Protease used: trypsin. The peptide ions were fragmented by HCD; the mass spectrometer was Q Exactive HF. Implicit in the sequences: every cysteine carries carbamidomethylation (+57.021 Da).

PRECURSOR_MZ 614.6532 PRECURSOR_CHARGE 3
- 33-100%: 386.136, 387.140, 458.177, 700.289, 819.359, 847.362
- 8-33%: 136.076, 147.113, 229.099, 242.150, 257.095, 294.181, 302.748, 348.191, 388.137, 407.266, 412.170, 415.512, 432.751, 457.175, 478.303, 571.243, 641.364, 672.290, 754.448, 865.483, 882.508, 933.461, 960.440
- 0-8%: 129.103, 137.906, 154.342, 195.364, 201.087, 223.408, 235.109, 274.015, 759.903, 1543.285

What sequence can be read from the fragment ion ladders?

Precursor at m/z 614.6532 and 3+, hence neutral mass 1840.938 Da.

Reading from the C-terminal end, the y series starts at water plus a proton (19.018):
y1 147.113: +128.095 = K
y2 294.181: +147.068 = F
y3 407.266: +113.085 = L/I
y4 478.303: +71.037 = A
y5 641.364: +163.061 = Y
y6 754.448: +113.084 = L/I
y7 882.508: +128.060 = Q
From: last y ion; to: whole peptide (MH+); difference: 959.44 = a gap of unknown composition

b series (read from the N-terminus; start 1.007, a proton):
b(n) 571.243: +570.236 = a gap of unknown composition
b(n) 700.289: +129.046 = E
b(n) 847.362: +147.073 = F
b(n) 960.440: +113.078 = L/I

From these steps alone: [570.236 Da]EFLQLYALFK. Read L as L or I.

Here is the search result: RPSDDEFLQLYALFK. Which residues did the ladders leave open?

570.236 = RPSDD (calculated 570.240)
Calculated mass 1840.936 Da; observed 1840.938 Da.

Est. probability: 99%
Fragment matches:
847.36	b7
700.29	b6
819.36	a7
571.24	b5
754.45	y6
641.36	y5
865.48	y7-NH3
348.19	int(LYA)
294.18	y2
960.44	b8
882.51	y7
242.15	int(LQ)
147.11	y1
478.30	y4
672.29	a6
136.08	imm Y
407.27	y3
235.11	int(YA)
129.10	y1-H2O